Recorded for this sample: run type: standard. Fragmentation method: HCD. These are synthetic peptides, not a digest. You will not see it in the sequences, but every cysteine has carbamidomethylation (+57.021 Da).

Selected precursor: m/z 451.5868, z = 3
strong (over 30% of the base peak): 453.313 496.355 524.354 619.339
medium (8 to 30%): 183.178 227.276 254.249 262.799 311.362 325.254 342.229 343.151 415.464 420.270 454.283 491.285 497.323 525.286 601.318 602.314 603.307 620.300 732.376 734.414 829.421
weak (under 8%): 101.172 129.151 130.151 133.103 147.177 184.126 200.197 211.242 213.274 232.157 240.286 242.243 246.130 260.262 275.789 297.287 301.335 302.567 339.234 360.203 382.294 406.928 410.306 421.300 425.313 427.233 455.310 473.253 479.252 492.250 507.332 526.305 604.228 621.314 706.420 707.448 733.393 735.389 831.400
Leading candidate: RPAQAPIQACLK - possible
Identified fragments: y4-H2O = 473.25